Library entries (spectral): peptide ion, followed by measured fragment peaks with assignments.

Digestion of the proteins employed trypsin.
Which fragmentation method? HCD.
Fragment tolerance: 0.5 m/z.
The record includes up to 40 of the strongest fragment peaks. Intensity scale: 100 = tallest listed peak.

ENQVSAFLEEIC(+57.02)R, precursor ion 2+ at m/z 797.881
129.11 7
130.11 6
147.01 11
175.07 15 y1
181.04 7
209.11 6
216.08 6 a2
226.04 30 b2-H2O
243.07 24
243.46 8
244.13 19
261.07 10
306.19 6
319.06 6
326.01 6
335.07 9 y2
337.09 14
354.07 22 b3-H2O
372.16 18 b3
391.13 14
409.14 7
448.18 8 y3
454.39 6
504.20 6
508.30 6
577.17 16 y4
594.22 7
706.26 26 y5
819.41 33 y6
966.42 55 y7
967.48 8 y7 iso1
1037.56 26 y8
1106.52 7 y9-H2O
1124.53 100 y9
1125.03 9
1125.51 46
1126.11 6
1223.69 30 y10
1224.57 20 y10 iso1
1351.66 6 y11
Confidence in the match: 0.99

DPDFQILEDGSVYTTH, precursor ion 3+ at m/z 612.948
156.05 89 y1
157.03 15
159.13 13
185.09 21 a2
213.07 21 b2
215.01 16
227.03 18
235.18 15
239.11 31 y2-H2O
242.14 19
257.10 45 y2
294.10 15
311.06 16
328.16 36 b3
340.13 13 y3-H2O
357.13 13
358.14 52 y3
359.96 19
371.06 15
447.05 27
475.17 45 b4
488.11 35
492.18 20
504.20 20
521.23 80 y4
522.24 16 y4 iso1
523.96 14
551.15 18
594.90 100
595.91 15
601.24 18
603.20 89 b5
604.23 23 b5 iso1
620.25 14 y5
688.31 13 a6
716.31 63 b6
717.20 18 b6 iso1
829.47 14 b7
879.40 28 y8
990.40 14 y9-H2O
Confidence in the match: 0.99

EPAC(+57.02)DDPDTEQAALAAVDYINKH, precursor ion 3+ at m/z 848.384
156.05 84 y1
185.10 34
209.04 37 b2-H2O
226.13 38
231.13 54
240.09 33
243.02 47
256.13 33 y4(2+)
286.10 32
390.93 48
398.23 69 y3
421.11 34
440.11 35 b4-H2O
462.01 34
492.09 34
511.20 41 y4
534.17 34
547.65 49
555.20 36 b5-H2O
556.15 33
556.63 65
559.09 32
565.07 37
656.23 42 b12-H2O(2+) or y5-H2O
665.14 59 b12(2+)
670.16 52 b6-H2O
674.32 48 y5
688.23 50 b6
789.34 86 y6
888.53 100 y7
900.33 67 b8
959.47 79 y8
983.26 47
1001.32 67 b9
1002.35 31 b9 iso1
1030.53 96 y9
1031.51 51 y9 iso1
1130.42 60 b10 or b21(2+)
1143.55 75 y10
1214.82 36
Confidence in the match: 0.99